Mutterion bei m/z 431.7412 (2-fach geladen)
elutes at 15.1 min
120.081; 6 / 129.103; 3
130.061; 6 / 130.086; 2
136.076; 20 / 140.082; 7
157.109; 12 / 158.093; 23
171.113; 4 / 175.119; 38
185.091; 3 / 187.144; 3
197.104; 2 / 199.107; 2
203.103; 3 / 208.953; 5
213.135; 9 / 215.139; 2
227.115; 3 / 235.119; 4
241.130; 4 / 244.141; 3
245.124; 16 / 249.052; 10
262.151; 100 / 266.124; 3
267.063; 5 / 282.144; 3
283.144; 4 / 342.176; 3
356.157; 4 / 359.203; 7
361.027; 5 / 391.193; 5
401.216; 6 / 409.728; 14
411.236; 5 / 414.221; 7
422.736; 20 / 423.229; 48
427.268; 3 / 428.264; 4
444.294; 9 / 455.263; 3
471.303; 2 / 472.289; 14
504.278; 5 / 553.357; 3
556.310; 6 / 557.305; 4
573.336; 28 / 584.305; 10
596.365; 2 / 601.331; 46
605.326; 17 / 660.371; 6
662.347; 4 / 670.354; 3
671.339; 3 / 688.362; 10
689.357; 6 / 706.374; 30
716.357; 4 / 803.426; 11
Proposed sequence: RTTIESR
Certainty: 99%
Alternatives: nothing close
PTMs: none; Molecular formula: C34H63N13O13; Calculated monoisotopic mass: 861.4668 Da; Precursor error: +1.2 ppm; Explained intensity: 71%; Source protein: Eukaryotic translation initiation factor 3 subunit B (PTSG_00926, F2TXW4); Species: Salpingoeca rosetta; Measured neutral mass: 861.468 Da
Identified fragments:
| m/z | ion |
|---|---|
| 175.119 | y1 |
| 262.151 | y2 |
| 391.193 | y3 |
| 504.278 | y4 |
| 605.326 | y5 |
| 706.374 | y6 |
| 359.203 | b3 |
| 472.289 | b4 |
| 601.331 | b5 |
| 688.362 | b6 |
| 157.109 | y1-H2O |
| 158.093 | y1-NH3 |
| 244.141 | y2-H2O |
| 245.124 | y2-NH3 |
| 241.130 | b2-NH3 |
| 342.176 | b3-NH3 |
| 455.263 | b4-NH3 |
| 584.305 | b5-NH3 |
| 670.354 | b6-H2O |
| 671.339 | b6-NH3 |
| 444.294 | a4 |
| 573.336 | a5 |
| 660.371 | a6 |
| 422.736 | precursor-H2O²⁺ |
| 423.229 | precursor-NH3²⁺ |
| 185.091 | internal TT-H2O |
| 187.144 | internal TI-CO |
| 203.103 | internal TT |
| 215.139 | internal TI |

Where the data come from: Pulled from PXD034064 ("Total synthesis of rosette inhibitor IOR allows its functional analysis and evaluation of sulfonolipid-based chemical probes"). The digestion used trypsin.